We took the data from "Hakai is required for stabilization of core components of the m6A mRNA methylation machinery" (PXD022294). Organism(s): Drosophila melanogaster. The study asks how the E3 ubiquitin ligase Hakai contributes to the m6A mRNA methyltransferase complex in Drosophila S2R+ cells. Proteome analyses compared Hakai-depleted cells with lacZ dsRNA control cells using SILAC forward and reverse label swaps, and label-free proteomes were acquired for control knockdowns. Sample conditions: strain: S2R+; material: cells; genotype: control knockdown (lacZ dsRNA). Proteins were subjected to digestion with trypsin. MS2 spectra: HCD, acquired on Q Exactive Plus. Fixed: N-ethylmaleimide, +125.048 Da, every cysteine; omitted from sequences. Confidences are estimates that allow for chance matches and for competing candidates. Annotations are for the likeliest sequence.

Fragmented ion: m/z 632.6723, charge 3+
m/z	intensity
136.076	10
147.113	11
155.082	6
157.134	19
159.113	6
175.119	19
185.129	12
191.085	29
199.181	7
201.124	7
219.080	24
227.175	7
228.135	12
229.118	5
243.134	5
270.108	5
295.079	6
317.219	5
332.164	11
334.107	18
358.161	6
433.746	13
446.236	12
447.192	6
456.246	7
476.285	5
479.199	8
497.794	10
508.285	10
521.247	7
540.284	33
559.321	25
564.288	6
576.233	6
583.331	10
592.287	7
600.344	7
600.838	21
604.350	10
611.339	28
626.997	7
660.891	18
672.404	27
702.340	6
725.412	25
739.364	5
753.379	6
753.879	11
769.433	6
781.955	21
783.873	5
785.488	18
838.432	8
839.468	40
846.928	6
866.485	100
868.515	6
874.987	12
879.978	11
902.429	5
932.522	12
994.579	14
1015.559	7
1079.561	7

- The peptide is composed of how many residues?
  Its length is 17 residues.

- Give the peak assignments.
  175.119 -> y1 +R; 583.331 -> y5; 769.433 -> y7 +SV; 866.485 -> y8 +P; 433.746 -> y8++; 994.579 -> y9 +K; 497.794 -> y9++; 604.350 -> y11++ +NV; 660.891 -> y12++ +I; 725.412 -> y13++ +E; 781.955 -> y14++ +I; 839.468 -> y15++ +D; 874.987 -> y16++ +A; 219.080 -> b2 +M(ox)A; 334.107 -> b3 +D; 447.192 -> b4 +I; 576.233 -> b5 +E; 902.429 -> b8 +INV; 564.288 -> b10++ +KP; 155.082 -> b2-CH4SO; 270.108 -> b3-CH4SO; 739.364 -> b7-CH4SO; 838.432 -> b8-CH4SO; 191.085 -> a2; 611.339 -> parent-CH4SO+++; 626.997 -> parent-NH3+++; 201.124 -> internal VT; 228.135 -> internal IN; 229.118 -> internal DI; 243.134 -> internal IE; 358.161 -> internal DIE; 456.246 -> internal EINV

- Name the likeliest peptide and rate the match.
  M(ox)ADIEINVKPSVTAVHR 99%

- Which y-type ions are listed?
  y1, y5, y7, y8, y9, y11, y12, y13, y14, y15 and y16.

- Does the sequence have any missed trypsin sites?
  None.